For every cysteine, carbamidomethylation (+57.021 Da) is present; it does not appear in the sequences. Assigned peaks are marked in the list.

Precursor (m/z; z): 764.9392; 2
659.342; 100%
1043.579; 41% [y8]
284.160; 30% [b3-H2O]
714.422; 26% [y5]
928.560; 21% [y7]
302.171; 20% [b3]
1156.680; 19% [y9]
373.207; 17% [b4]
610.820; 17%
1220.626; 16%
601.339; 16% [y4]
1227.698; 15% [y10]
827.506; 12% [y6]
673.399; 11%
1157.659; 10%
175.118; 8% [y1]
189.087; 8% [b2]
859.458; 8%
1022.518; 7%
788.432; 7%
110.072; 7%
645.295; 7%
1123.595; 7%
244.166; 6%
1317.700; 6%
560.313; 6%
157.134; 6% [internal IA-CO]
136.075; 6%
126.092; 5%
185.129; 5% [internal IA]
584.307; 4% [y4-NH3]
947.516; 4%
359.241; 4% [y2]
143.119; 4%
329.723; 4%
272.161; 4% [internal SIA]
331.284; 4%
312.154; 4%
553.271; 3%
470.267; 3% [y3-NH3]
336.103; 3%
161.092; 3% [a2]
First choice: TSIAIDTIINQK[Propionyl]R 0.90
Formula: C66H117N19O22
Explained intensity: 51%

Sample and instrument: Sample origin: Mus musculus. The sample: strain: 3T3-L1; material: differentiating adipocyte cells; extract: acetyl-lysine peptide immunoaffinity enrichment. The digestion used trypsin. Instrument of acquisition: Q Exactive HF.